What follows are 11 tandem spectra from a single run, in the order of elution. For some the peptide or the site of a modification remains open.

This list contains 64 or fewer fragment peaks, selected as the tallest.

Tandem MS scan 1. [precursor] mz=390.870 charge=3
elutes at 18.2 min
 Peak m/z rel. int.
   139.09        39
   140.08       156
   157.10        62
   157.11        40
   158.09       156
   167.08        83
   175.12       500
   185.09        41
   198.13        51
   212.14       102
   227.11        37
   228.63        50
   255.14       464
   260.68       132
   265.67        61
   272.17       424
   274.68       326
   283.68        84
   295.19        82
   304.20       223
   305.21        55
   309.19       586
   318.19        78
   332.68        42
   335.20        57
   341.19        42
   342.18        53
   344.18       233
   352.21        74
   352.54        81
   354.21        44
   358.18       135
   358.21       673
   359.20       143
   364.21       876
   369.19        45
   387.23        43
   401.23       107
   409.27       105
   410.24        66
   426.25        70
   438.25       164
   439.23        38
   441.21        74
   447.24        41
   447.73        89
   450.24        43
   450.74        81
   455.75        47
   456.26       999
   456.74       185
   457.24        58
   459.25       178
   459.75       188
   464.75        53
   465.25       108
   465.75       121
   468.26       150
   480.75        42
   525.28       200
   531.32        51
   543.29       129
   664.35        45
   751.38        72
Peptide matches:
* (+304.21)-SRS(+79.97)PSPR - 0.95
Peak assignments: int. PS-CO at 157.10, y1-H2O at 157.11, y1-NH3 at 158.09, int. PS-H2O at 167.08, y1 at 175.12, int. PS at 185.09, y4^2+ at 228.63, y2-NH3 at 255.14, b2-H2O^2+ at 265.67, y2 at 272.17, b2^2+ at 274.68, intact tag at 305.21, b3-H3PO4^2+ at 309.19, y3-H2O at 341.19, y3-NH3 at 342.18, b3^2+ at 358.18, prec-H3PO4^3+ at 358.21, y3 at 359.20, b5-H3PO4^2+ at 401.23, y4-H2O at 438.25, y4-NH3 at 439.23, b5-H2O^2+ at 441.21, y4 at 456.26, y5-H3PO4 at 525.28, b2-NH3 at 531.32

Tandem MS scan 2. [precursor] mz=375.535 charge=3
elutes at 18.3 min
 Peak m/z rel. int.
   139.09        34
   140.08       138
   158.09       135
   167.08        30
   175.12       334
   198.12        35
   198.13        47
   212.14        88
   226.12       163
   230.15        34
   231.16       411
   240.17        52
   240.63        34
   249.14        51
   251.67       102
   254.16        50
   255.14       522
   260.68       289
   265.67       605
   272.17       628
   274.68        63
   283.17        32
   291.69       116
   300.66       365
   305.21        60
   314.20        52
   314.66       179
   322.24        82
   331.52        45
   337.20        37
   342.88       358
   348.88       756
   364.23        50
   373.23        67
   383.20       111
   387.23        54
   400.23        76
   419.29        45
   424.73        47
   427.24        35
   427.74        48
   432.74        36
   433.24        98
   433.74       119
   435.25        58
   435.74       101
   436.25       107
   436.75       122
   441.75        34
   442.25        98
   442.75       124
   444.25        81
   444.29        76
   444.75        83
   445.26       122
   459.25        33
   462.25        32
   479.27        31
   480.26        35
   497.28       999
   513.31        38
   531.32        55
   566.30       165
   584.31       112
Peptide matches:
* (+304.21)-S(+79.97)RAPGPR - 0.60
* (+304.21)-S(+79.97)RPAGPR - 0.25
Peak assignments, assuming the first: y1-NH3 at 158.09, y1 at 175.12, int. APG at 226.12, y5-NH3^2+ at 240.63, y5^2+ at 249.14, y2-H2O at 254.16, y2-NH3 at 255.14, b2-H3PO4^2+ at 265.67, y2 at 272.17, intact tag at 305.21, b2^2+ at 314.66, prec-H3PO4^3+ at 342.88, y5-NH3 at 480.26, y5 at 497.28

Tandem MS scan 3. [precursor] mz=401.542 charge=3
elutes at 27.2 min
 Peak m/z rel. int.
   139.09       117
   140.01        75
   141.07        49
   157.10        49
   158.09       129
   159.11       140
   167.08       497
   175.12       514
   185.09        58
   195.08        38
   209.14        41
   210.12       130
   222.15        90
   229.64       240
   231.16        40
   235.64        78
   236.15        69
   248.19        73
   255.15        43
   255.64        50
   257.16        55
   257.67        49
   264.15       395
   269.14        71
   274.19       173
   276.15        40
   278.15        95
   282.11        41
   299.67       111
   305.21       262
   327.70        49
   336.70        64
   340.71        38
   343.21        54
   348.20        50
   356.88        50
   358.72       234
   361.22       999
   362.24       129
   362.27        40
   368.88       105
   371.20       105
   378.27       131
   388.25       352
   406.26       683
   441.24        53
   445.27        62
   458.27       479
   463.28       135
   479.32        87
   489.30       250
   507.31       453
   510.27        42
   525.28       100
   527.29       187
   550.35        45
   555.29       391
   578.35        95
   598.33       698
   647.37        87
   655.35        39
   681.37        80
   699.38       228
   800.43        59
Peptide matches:
* (+304.21)-TTAS(+79.97)PSVR - 0.99
Peak assignments: int. PS-CO at 157.10, y1-NH3 at 158.09, int. PS-H2O at 167.08, y1 at 175.12, int. PS at 185.09, y4^2+ at 229.64, y2-NH3 at 257.16, y5-H3PO4^2+ at 264.15, y2 at 274.19, y6-H3PO4^2+ at 299.67, intact tag at 305.21, y3-H2O at 343.21, y3 at 361.22, prec-H3PO4^3+ at 368.88, a1 at 378.27, b1 at 406.26, y4-NH3 at 441.24, y4 at 458.27, a2 at 479.32, b2-H2O at 489.30, b2 at 507.31, y5-H3PO4 at 527.29, a3 at 550.35, b3 at 578.35, y6-H3PO4 at 598.33, b4-H3PO4 at 647.37, y7-H3PO4 at 699.38

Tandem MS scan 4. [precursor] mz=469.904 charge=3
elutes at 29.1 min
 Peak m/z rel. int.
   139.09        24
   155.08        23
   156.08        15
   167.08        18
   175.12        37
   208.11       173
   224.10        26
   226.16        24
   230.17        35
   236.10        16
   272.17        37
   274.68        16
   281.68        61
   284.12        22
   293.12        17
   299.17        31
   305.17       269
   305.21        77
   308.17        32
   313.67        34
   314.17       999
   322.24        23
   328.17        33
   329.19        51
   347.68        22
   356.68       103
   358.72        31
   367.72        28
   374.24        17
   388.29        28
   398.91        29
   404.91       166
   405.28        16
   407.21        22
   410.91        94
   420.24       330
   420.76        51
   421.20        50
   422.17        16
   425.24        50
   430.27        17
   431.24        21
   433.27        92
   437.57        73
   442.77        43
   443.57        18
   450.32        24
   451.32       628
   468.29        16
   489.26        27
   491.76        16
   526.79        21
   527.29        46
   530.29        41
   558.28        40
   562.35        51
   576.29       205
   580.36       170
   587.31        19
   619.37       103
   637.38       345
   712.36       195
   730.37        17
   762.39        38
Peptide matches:
* (+304.21)-DSS(+79.97)PGEK(+304.21) - 0.70
* (+304.21)-DS(+79.97)SPGEK(+304.21) - 0.25
Peak assignments, assuming the first: y1^2+ at 226.16, y2-H2O^2+ at 281.68, int. PGE at 284.12, intact tag at 305.21, y4^2+ at 367.72, b1 at 420.24, y1 at 451.32, b2-H2O at 489.26, y2-H2O at 562.35, b3-H3PO4 at 576.29, y2 at 580.36, y3-H2O at 619.37, y3 at 637.38, b5-H3PO4 at 730.37

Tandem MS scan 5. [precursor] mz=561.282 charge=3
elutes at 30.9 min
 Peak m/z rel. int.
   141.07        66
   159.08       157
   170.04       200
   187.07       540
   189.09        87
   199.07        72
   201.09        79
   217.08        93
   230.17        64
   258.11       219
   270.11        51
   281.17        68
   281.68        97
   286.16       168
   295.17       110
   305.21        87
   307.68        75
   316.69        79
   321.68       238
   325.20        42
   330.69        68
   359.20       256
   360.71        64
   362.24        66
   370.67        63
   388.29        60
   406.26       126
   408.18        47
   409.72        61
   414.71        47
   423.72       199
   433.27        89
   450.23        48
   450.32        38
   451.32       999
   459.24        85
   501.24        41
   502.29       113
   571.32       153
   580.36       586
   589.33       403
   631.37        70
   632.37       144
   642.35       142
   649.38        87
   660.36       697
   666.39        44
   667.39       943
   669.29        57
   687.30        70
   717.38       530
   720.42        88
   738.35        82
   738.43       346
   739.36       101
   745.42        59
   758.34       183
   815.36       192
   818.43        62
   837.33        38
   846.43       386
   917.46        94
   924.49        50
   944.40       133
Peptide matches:
* (+304.21)-GAS(+79.97)SAGEASEK(+304.21) - 0.90
* (+304.21)-GASS(+79.97)AGEASEK(+304.21) - 0.05
Peak assignments, assuming the first: int. SA-H2O at 141.07, int. SA at 159.08, int. GE at 187.07, int. SE-CO at 189.09, int. SE-H2O at 199.07, int. EA at 201.09, int. SE at 217.08, int. AGE at 258.11, y2-H2O^2+ at 281.68, intact tag at 305.21, y3-H2O^2+ at 325.20, y4-H2O^2+ at 360.71, b1 at 362.24, b2 at 433.27, y1 at 451.32, b3-H3PO4 at 502.29, y2 at 580.36, b4-H3PO4 at 589.33, y3-H2O at 649.38, b5-H3PO4 at 660.36, y3 at 667.39, b4-H2O at 669.29, b4 at 687.30, b6-H3PO4 at 717.38, y4-H2O at 720.42, y4 at 738.43, b5 at 758.34, b6 at 815.36, b7-H3PO4 at 846.43, b8-H3PO4 at 917.46, y6 at 924.49, b7 at 944.40

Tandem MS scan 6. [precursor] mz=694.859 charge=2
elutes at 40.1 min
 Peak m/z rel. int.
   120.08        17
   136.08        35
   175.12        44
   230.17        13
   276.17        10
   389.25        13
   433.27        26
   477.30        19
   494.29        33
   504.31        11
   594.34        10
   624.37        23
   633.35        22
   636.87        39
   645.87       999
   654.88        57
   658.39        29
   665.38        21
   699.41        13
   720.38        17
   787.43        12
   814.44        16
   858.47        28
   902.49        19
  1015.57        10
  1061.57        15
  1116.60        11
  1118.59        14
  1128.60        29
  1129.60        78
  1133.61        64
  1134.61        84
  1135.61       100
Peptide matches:
* (+304.21)-QAESLS(+79.97)LTR - 0.95
* (+304.21)-QAES(+79.97)LSLTR - 0.05
Peak assignments, assuming the first: y1 at 175.12, y2 at 276.17, y3 at 389.25, b1 at 433.27, b2 at 504.31, b3 at 633.35, prec-H3PO4^2+ at 645.87, y6-H3PO4 at 658.39, b4 at 720.38, y7-H3PO4 at 787.43, y8-H3PO4 at 858.47, b6-H3PO4 at 902.49, b7-H3PO4 at 1015.57

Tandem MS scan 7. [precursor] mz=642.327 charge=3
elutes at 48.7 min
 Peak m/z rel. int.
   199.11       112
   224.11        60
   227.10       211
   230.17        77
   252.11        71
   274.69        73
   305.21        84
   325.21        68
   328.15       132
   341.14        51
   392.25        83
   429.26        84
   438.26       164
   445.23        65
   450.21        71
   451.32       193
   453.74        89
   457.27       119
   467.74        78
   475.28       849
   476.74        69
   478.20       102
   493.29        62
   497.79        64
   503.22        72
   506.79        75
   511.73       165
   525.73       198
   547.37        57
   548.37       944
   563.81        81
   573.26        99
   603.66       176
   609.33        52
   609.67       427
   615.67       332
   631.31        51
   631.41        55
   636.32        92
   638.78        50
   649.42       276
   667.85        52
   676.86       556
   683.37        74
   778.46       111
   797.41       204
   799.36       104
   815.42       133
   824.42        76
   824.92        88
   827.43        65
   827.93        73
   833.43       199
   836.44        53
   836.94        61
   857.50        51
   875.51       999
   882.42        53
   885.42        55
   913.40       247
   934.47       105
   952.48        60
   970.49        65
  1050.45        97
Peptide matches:
* (+304.21)-ST(+79.97)PENHPETPK(+304.21) - 0.98
Peak assignments: int. TP at 199.11, int. NH-CO at 224.11, int. PE at 227.10, int. NH at 252.11, y2^2+ at 274.69, intact tag at 305.21, y3^2+ at 325.21, int. PET at 328.15, int. PEN at 341.14, b1 at 392.25, y5-H2O^2+ at 429.26, y5^2+ at 438.26, y1 at 451.32, b2-H3PO4 at 475.28, b6-H3PO4^2+ at 476.74, int. PENH at 478.20, y6-H2O^2+ at 497.79, y6^2+ at 506.79, b6^2+ at 525.73, y2 at 548.37, y7^2+ at 563.81, b2 at 573.26, prec-H3PO4^3+ at 609.67, y3-H2O at 631.41, prec-H2O^3+ at 636.32, b8^2+ at 638.78, y3 at 649.42, y9-H2O^2+ at 667.85, y9^2+ at 676.86, y4 at 778.46, b4 at 799.36, b5-H3PO4 at 815.42, y5-H2O at 857.50, y5 at 875.51, b5 at 913.40, b6-H3PO4 at 952.48, b6 at 1050.45

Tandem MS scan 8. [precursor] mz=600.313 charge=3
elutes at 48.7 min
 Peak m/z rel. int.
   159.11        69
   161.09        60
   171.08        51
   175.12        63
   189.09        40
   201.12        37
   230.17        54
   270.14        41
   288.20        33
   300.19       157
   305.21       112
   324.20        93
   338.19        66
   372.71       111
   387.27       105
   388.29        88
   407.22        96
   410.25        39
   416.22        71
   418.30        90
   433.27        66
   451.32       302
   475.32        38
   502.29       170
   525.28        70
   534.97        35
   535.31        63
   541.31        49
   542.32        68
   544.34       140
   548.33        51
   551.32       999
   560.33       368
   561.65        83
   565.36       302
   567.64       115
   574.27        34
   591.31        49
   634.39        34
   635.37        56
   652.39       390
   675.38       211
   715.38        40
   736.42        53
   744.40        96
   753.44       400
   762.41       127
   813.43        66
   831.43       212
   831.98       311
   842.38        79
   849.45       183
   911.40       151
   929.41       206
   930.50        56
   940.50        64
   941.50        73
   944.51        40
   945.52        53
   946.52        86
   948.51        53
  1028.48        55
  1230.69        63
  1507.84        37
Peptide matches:
* (+304.21)-IGS(+79.97)MSSVTSNK(+304.21) - 0.99
Peak assignments: intact tag at 305.21, b1 at 418.30, y1 at 451.32, b2 at 475.32, b3-H3PO4 at 544.34, y2-NH3 at 548.33, y2 at 565.36, y3-H2O at 634.39, y3-NH3 at 635.37, y3 at 652.39, b4-H3PO4 at 675.38, y4-NH3 at 736.42, y4 at 753.44, b5-H3PO4 at 762.41, b5-H2O at 842.38, b6-H3PO4 at 849.45, b6-H2O at 929.41, b7-H3PO4 at 948.51, b7-H2O at 1028.48

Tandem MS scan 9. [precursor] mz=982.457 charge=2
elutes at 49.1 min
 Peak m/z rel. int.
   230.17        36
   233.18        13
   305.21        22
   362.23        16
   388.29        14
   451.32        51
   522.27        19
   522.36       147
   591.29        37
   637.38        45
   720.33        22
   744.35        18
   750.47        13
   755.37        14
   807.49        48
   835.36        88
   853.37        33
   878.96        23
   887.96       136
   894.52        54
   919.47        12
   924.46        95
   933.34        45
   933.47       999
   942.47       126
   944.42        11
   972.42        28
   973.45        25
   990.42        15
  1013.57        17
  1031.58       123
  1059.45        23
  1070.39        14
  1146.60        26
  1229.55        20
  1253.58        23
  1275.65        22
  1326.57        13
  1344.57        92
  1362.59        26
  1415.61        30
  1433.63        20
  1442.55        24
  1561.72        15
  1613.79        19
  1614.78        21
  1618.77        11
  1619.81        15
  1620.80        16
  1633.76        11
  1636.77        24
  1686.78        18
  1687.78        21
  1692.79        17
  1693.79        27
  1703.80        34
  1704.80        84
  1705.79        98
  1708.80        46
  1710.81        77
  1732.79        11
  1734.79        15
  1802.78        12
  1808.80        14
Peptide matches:
* (+304.21)-GC(+57.02)S(+79.97)EDHSGLDAK(+304.21) - 0.99
Peak assignments: intact tag at 305.21, b1 at 362.23, y1 at 451.32, b2 at 522.27, y2 at 522.36, b3-H3PO4 at 591.29, y3 at 637.38, b4-H3PO4 at 720.33, y4 at 750.47, y5 at 807.49, b5-H3PO4 at 835.36, y6 at 894.52, b5 at 933.34, prec-H3PO4^2+ at 933.47, b6-H3PO4 at 972.42, prec-H2O^2+ at 973.45, y7-H2O at 1013.57, y7 at 1031.58, b7-H3PO4 at 1059.45, b6 at 1070.39, y8 at 1146.60, b9-H3PO4 at 1229.55, y9 at 1275.65, b10-H3PO4 at 1344.57, b11-H3PO4 at 1415.61, b10 at 1442.55

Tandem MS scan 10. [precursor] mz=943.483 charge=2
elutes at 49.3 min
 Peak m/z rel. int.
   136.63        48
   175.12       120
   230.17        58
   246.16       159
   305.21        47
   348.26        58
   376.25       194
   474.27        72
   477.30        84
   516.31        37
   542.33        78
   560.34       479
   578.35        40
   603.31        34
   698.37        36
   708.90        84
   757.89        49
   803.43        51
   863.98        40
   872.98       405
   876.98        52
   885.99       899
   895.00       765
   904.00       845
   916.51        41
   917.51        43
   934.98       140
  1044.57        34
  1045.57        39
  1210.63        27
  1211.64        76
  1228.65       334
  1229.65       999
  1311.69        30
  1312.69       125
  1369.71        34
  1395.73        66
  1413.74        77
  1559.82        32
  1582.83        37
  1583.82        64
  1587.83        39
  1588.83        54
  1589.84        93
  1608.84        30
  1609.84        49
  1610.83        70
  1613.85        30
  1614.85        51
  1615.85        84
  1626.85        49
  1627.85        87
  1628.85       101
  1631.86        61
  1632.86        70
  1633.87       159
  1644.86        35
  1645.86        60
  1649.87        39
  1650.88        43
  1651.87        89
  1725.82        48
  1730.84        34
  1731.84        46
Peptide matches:
* (+304.21)-ATT(+79.97)PSQLSIEVEAR - 0.98
Peak assignments: y1 at 175.12, y2 at 246.16, intact tag at 305.21, a1 at 348.26, b1 at 376.25, y4 at 474.27, b2 at 477.30, b3-H3PO4 at 560.34, y5 at 603.31, y7 at 803.43, y8 at 916.51, y8 M+1 at 917.51, y9 at 1044.57, y9 M+1 at 1045.57, y11-H2O at 1210.63, y11 at 1228.65, y12-H3PO4 at 1311.69

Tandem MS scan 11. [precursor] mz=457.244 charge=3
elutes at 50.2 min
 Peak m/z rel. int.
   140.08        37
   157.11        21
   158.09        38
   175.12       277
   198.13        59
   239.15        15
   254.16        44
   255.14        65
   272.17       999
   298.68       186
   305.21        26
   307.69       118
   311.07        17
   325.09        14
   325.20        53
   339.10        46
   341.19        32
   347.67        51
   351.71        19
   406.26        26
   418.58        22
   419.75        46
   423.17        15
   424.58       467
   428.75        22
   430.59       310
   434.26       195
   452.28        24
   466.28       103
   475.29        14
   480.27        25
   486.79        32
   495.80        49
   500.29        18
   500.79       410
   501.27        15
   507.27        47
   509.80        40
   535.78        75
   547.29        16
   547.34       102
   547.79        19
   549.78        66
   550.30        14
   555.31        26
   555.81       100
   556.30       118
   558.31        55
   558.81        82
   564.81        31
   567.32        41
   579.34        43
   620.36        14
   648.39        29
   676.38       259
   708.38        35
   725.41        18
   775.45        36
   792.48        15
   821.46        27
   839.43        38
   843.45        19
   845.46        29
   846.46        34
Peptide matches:
* (+304.21)-ELEVRS(+79.97)PR - 0.99
Peak assignments: y1-H2O at 157.11, y1-NH3 at 158.09, y1 at 175.12, y2-H2O at 254.16, y2-NH3 at 255.14, y2 at 272.17, y5-H3PO4^2+ at 298.68, intact tag at 305.21, y3-H3PO4 at 341.19, y5^2+ at 347.67, a1 at 406.26, y7-H3PO4^2+ at 419.75, int. VRS(+79.97) at 423.17, prec-H3PO4^3+ at 424.58, b1 at 434.26, b5^2+ at 466.28, b6-H3PO4^2+ at 500.79, b2 at 547.34, b6^2+ at 549.78, a3 at 648.39, b3 at 676.38, y6-H3PO4 at 725.41, b4 at 775.45

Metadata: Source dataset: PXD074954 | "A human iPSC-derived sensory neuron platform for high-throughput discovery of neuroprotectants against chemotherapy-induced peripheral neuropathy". Derived from Homo sapiens. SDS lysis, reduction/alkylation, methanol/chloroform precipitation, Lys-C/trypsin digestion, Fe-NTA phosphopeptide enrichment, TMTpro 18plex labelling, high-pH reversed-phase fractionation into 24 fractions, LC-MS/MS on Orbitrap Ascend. The sample: run type: fraction series; extract: Fe-NTA phosphopeptide enrichment; fraction: 9. The sample was digested using trypsin. The fragmentation method was HCD, and the measurements were made on Orbitrap Ascend.